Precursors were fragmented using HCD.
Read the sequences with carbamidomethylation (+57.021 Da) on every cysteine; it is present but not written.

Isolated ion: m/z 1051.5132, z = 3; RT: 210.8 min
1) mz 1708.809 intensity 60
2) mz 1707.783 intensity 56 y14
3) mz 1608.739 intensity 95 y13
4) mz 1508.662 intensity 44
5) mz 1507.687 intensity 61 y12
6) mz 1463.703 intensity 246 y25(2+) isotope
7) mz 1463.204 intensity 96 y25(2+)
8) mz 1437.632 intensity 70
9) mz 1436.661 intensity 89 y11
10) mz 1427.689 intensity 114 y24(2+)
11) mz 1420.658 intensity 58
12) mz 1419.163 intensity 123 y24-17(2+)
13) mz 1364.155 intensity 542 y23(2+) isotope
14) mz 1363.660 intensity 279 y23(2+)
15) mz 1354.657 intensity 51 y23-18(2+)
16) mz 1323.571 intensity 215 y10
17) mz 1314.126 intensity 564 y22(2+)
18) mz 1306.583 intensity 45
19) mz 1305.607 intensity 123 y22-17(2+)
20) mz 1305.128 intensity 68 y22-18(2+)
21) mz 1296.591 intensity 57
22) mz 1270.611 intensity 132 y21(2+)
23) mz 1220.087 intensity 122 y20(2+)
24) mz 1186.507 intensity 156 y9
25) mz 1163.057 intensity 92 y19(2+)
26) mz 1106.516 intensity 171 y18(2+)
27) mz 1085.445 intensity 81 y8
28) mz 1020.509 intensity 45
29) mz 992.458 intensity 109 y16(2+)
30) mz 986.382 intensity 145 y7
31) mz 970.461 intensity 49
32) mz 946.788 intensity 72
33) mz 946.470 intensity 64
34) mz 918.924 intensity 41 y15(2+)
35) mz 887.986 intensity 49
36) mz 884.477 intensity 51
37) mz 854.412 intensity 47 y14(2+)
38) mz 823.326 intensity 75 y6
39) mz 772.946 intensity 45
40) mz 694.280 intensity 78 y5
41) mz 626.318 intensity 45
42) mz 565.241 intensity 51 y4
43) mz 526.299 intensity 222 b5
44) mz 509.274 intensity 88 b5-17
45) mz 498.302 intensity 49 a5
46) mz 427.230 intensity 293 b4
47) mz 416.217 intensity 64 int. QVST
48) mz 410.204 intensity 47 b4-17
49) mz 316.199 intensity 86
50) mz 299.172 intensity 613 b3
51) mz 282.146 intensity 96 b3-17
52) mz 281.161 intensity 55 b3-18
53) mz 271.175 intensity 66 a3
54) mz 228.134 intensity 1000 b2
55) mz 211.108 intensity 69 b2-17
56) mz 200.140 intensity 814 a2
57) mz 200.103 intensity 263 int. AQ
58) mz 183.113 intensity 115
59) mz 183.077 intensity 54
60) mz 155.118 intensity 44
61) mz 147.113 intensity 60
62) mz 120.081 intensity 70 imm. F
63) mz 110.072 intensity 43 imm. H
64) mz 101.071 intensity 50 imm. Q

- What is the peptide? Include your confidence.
  * NLAQVSTNLLDFEVTALHTVYEETCRE, probability 0.99

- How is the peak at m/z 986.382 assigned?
  m/z 986.382, ion y7, the last 7 residues (YEETCRE), charge 1+.